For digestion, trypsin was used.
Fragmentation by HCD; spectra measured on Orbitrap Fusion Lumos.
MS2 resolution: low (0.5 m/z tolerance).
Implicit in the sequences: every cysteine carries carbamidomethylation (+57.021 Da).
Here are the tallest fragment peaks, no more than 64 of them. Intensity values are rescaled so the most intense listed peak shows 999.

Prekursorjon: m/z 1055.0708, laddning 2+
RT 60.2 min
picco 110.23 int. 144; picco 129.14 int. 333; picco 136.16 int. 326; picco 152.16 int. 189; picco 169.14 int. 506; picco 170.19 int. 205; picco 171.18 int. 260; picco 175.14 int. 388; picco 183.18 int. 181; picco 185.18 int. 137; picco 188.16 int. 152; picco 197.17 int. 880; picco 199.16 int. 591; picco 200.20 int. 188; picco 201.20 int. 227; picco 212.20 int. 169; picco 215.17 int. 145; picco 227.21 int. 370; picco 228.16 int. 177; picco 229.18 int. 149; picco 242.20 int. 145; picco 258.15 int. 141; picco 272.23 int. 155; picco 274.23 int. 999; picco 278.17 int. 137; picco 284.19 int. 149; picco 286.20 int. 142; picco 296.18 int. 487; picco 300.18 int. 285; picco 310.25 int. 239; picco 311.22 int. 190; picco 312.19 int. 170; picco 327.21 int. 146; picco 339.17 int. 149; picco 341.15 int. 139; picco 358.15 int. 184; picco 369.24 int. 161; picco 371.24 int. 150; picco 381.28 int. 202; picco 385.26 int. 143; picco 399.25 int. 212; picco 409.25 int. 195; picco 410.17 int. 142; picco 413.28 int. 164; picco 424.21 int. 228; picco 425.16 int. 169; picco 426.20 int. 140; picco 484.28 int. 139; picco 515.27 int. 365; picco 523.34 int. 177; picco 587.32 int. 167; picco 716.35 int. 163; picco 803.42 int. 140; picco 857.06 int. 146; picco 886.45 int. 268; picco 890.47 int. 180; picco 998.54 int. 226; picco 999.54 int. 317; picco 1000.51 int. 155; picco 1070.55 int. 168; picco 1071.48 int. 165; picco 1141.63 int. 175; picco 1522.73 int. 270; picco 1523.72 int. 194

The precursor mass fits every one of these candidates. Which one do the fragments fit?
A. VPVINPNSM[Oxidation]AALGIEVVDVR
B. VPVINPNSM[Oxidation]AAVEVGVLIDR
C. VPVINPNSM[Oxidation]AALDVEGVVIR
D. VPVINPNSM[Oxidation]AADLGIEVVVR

A, peptide VPVINPNSM[Oxidation]AALGIEVVDVR.

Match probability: 99%
Peaks accounted for:
- 175.14: y1
- 274.23: y2
- 587.32: y5
- 886.45: y8
- 999.54: y9
- 1070.55: y10
- 1141.63: y11
- 197.17: b2
- 296.18: b3
- 409.25: b4
- 523.34: b5
- 1522.73: b15
- 371.24: y3-H2O
- 278.17: b3-H2O
- 803.42: b8-H2O
- 169.14: a2
- 381.28: a4
- 716.35: y6 or b7-H2O
- 1000.51: y9 isotope
- 1523.72: b15 isotope